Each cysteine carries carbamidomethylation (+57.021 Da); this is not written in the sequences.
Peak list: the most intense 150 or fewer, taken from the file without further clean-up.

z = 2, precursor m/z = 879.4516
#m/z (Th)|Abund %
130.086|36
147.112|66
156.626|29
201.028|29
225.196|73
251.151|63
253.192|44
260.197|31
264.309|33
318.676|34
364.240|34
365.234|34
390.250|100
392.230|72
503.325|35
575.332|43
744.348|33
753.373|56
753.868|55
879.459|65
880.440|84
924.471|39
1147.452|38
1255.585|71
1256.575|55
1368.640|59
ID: [+26.0157]-IIHLTDDSFDTDVLK
How sure: highly likely, 90%
Alternative assignments: none close
PTMs: an acetaldehyde adduct on the N-terminus
Precursor mass error: +0.2 ppm
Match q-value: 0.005
Protein: Thioredoxin 1 (trxA, P0AA27)
Protein positions: 5-19
Organism: Escherichia coli
Observed mass: 1756.889 Da
Residues the ladder does not order: I1-I2, T5-D7, S8-D10, T11-V13
Fragment ions:
130.086  y1-17
147.112  y1
225.196  a2
251.151  int(IH)
253.192  b2
260.197  y2
390.250  b3
503.325  b4
575.332  y5
744.348  y13-18^2
753.373  y13^2
753.868  y13^2 13C
924.471  y8
1255.585  y11
1368.640  y12

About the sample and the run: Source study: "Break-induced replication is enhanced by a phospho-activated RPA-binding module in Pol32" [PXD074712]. The study's record names Escherichia coli and Saccharomyces cerevisiae. Sample conditions: material: recombinant Trx-Pol32 RBM (aa 248-264) fusion protein expressed in E. coli; treatment: in vitro kinase reaction with TAP-tagged Cdc5. Proteolytic enzyme: trypsin. Instrument and fragmentation method: Orbitrap Exploris 480, HCD.